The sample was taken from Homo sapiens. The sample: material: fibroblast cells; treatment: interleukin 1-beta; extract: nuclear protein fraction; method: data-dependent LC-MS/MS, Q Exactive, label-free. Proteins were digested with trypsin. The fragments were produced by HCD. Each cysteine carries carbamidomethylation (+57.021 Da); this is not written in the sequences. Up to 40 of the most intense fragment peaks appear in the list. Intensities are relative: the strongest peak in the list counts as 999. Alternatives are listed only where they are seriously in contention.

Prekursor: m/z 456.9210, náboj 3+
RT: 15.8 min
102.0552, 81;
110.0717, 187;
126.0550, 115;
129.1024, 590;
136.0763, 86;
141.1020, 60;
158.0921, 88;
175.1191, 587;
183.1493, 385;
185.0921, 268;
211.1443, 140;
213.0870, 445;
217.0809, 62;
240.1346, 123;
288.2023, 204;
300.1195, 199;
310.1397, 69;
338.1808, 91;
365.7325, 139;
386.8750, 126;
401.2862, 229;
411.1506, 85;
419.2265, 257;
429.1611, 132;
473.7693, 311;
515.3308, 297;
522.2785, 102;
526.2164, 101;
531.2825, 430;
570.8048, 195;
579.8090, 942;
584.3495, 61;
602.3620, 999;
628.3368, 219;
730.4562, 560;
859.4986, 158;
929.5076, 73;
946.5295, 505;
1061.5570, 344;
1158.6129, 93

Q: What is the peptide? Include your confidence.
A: IPPDSEKSNLIR
Reliability: 99%

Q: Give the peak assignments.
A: y5+ = 602.3620; y10++ = 579.8090; y1+ = 175.1191; y6+ = 730.4562; y8+ = 946.5295; PD internal = 213.0870; y9++ = 531.2825; a2+ = 183.1493; y9+ = 1061.5570; y8++ = 473.7693; y4+ = 515.3308; PD-CO internal = 185.0921; y11+++ = 419.2265; y3+ = 401.2862; y11++ = 628.3368; y2+ = 288.2023; PDS internal = 300.1195; y10-H2O++ = 570.8048; y7+ = 859.4986; b2+ = 211.1443; y6++ = 365.7325; PDSE internal = 429.1611; y10+++ = 386.8750; y9-H2O++ = 522.2785; PPDSE internal = 526.2164; y10+ = 1158.6129; y1-NH3+ = 158.0921; immonium E = 102.0552; y8-NH3+ = 929.5076; PPD internal = 310.1397; SE internal = 217.0809; y5-H2O+ = 584.3495